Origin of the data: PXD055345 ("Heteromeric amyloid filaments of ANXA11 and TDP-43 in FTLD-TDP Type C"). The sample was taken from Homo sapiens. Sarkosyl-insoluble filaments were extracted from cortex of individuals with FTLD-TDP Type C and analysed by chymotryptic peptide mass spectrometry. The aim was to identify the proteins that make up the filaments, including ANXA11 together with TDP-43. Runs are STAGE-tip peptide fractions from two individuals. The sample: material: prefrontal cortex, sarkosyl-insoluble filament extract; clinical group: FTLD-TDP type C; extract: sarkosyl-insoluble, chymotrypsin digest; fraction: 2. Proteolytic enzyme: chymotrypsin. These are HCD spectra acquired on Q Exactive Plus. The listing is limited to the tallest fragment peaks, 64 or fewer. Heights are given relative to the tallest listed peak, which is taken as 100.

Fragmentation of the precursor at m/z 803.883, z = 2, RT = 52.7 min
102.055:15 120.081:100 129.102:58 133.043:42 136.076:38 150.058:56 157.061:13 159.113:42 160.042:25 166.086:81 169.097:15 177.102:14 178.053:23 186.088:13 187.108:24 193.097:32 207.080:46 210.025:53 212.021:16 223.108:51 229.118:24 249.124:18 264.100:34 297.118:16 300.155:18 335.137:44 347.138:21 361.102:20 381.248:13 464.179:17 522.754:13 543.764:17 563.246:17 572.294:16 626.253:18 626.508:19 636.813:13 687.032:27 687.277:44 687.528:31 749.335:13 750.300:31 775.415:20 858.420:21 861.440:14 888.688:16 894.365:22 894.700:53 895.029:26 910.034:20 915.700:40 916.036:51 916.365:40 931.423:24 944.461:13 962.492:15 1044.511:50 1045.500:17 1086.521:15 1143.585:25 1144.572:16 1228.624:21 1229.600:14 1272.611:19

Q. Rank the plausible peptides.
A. SVC[Carbamidomethyl]SSNKPAIVEAGGM (prob. 99%)

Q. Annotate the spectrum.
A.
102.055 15 Imm-E
120.081 100 ?
129.102 58 ?
133.043 42 Imm-C(cam)
136.076 38 ?
150.058 56 y1
157.061 13 ?
159.113 42 a2
160.042 25 ?
166.086 81 ?
169.097 15 b2-H2O
177.102 14 ?
178.053 23 ?
186.088 13 AGG internal
187.108 24 b2
193.097 32 ?
207.080 46 y2
210.025 53 ?
212.021 16 ?
223.108 51 ?
229.118 24 ?
249.124 18 ?
264.100 34 y3
297.118 16 ?
300.155 18 VEA internal
335.137 44 y4
347.138 21 b3
361.102 20 ?
381.248 13 PAIV internal
464.179 17 y5
522.754 13 b10 2+
543.764 17 ?
563.246 17 y6
572.294 16 b11 2+
626.253 18 ?
626.508 19 ?
636.813 13 b12 2+
687.032 27 ?
687.277 44 ?
687.528 31 ?
749.335 13 ?
750.300 31 ?
775.415 20 ?
858.420 21 ?
861.440 14 ?
888.688 16 ?
894.365 22 ?
894.700 53 ?
895.029 26 ?
910.034 20 ?
915.700 40 ?
916.036 51 ?
916.365 40 ?
931.423 24 b9
944.461 13 ?
962.492 15 ?
1044.511 50 b10
1045.500 17 ?
1086.521 15 ?
1143.585 25 b11
1144.572 16 ?
1228.624 21 ?
1229.600 14 ?
1272.611 19 b12